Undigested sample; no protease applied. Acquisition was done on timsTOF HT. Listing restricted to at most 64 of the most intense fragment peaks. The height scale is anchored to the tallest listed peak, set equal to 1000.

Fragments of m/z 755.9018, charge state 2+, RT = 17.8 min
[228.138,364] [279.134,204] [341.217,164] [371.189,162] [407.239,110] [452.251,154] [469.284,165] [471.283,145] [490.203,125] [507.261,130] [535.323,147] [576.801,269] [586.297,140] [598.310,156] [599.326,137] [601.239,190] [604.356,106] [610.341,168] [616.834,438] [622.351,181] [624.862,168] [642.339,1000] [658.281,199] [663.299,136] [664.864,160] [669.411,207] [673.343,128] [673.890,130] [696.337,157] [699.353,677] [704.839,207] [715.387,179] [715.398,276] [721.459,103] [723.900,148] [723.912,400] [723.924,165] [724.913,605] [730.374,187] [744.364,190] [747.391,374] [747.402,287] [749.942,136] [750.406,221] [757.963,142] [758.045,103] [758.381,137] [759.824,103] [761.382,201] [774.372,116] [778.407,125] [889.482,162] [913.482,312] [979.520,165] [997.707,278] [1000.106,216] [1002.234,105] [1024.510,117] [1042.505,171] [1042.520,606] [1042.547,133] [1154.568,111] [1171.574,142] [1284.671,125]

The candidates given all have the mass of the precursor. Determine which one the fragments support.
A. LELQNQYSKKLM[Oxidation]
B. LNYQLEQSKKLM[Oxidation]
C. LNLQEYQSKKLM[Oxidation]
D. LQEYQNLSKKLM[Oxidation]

C - LNLQEYQSKKLM[Oxidation].

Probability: 0.99
Assigned peaks: b2 = 228.138, y2 = 279.134, b3 = 341.217, LQE internal = 371.189, y3 = 407.239, b4-NH3 = 452.251, b4 = 469.284, y4 = 535.323, b5 = 598.310, y5-H2O = 604.356, b10^2+ = 616.834, y5 = 622.351, y10^2+ = 642.339, b11-NH3^2+ = 664.864, y11^2+ = 699.353, p-CH4SO^2+ = 723.900, b6-NH3 = 744.364, p-NH3^2+ = 747.391, y6 = 750.406, b6 = 761.382, y7 = 913.482, y8-H2O = 1024.510, y8 = 1042.520